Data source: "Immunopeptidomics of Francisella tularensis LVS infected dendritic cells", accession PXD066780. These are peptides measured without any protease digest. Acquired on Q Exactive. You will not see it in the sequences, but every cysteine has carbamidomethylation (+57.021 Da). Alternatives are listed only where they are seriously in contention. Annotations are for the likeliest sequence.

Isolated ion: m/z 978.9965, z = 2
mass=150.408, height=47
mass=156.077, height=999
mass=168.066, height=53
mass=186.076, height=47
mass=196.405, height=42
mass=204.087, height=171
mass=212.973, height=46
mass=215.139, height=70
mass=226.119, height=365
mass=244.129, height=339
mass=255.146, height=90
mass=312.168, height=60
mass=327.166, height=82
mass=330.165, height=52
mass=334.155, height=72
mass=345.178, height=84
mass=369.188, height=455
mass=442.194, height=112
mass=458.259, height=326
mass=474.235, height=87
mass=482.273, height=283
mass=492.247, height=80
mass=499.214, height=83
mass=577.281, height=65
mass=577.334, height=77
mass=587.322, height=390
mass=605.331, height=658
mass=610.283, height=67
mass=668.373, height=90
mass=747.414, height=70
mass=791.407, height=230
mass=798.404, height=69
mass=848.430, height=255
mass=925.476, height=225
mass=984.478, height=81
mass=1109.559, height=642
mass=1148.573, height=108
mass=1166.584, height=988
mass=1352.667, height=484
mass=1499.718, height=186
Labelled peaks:
156.077: y1
215.139: b2
244.129: int DK
255.146: y2
312.168: y3
327.166: int TDK-H2O
330.165: b3
334.155: int FW
345.178: int TDK
369.188: y4
442.194: int PSGAE
458.259: b4
482.273: y5
492.247: int TDKF
577.281: int DKFW
577.334: a5
587.322: b5-H2O
605.331: b5
668.373: y7
791.407: b6
848.430: b7
925.476: y10
1109.559: y12
1148.573: y13-H2O
1166.584: y13
1352.667: y14
1499.718: y15
Leading candidate: ITDKFWGPSGAESVIGGVH
Estimated confidence: 99%
PTMs: none
Molecular formula: C89H133N23O27
Theoretical neutral mass: 1955.9741 Da
Precursor error: +2.2 ppm
Matched intensity: 86%
Bond coverage: 13 of 18
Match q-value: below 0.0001
From protein: Glypican-1 (Gpc1, Q9QZF2)
Organism: Mus musculus
Measured neutral mass: 1955.978 Da
Order taken from the database: I1-T2, P8-S9, G10-E12, S13-V14